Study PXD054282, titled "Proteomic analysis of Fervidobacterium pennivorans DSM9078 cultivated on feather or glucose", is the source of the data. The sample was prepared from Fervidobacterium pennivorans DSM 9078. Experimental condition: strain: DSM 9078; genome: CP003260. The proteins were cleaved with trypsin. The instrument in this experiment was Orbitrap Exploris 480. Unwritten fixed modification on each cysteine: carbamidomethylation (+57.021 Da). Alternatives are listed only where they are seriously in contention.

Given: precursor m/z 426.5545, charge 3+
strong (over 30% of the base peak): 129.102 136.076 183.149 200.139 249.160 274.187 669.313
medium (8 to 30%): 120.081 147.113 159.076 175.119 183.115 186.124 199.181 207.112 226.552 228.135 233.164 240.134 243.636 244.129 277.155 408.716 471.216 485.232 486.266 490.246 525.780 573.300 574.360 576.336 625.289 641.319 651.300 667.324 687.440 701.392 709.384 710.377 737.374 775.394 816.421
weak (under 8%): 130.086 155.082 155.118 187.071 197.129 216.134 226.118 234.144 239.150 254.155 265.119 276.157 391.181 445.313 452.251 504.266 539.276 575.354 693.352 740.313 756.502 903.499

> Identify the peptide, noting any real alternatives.
NLAYDKSPDVR (prob. 99%)

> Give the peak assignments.
136.08 (imm Y), 175.12 (y(1)), 200.14 (a(2)), 228.14 (b(2)), 243.64 (y(4)^2), 274.19 (y(2)), 408.72 (y(7)^2), 486.27 (y(4)), 490.25 (y(8)^2), 573.30 (y(5)), 701.39 (y(6)), 816.42 (y(7))